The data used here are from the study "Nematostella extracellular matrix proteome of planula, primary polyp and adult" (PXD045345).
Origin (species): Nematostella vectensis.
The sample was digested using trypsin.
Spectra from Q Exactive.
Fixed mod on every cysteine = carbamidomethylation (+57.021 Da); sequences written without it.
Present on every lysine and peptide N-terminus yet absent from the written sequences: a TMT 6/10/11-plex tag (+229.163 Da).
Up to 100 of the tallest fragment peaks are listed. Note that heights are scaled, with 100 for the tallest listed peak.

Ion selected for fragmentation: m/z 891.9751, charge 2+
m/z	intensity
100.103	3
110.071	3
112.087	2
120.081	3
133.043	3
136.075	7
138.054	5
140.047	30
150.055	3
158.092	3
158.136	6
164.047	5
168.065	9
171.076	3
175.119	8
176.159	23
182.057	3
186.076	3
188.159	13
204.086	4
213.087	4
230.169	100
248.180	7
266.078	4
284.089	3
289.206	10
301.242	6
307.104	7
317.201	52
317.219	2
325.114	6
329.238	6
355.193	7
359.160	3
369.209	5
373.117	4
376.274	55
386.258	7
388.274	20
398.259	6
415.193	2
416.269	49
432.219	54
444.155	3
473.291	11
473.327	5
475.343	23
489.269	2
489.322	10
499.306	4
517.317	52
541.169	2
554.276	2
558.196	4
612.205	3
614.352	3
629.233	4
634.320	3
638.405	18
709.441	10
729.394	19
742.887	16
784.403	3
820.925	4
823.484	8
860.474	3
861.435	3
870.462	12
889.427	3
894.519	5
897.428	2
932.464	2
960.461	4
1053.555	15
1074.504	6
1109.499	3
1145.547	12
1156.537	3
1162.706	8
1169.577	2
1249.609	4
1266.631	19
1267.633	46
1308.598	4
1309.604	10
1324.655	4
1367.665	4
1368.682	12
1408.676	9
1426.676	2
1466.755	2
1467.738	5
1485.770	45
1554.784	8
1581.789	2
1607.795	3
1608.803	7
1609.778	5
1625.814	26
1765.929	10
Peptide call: SVTPDCANAYVK (99%)
Calculated monoisotopic mass: 1781.9388 Da
Share of listed intensity explained: 49%
Cleavages seen: 11 of 11
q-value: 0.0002
From protein: Uncharacterized protein (NEMVEDRAFT_v1g370, A7SXE4)
Species: Nematostella vectensis
Precursor neutral mass: 1781.936 Da
Residues the ladder does not order: none
Assigned peaks:
376.27 → y1
475.34 → y2
638.41 → y3
709.44 → y4
823.48 → y5
894.52 → y6
1169.58 → y8
1266.63 → y9
1367.67 → y10
1466.76 → y11
317.20 → b1
416.27 → b2
517.32 → b3
729.39 → b5
889.43 → b6
960.46 → b7
1074.50 → b8
1145.55 → b9
1308.60 → b10
1249.61 → y9-NH3
398.26 → b2-H2O
499.31 → b3-H2O
289.21 → a1
388.27 → a2
489.32 → a3
861.44 → a6
932.46 → a7
373.12 → int. PDC
444.16 → int. PDCA
558.20 → int. PDCAN
629.23 → int. PDCANA
133.04 → immonium C(cam)
136.08 → immonium Y
230.17 → whole tag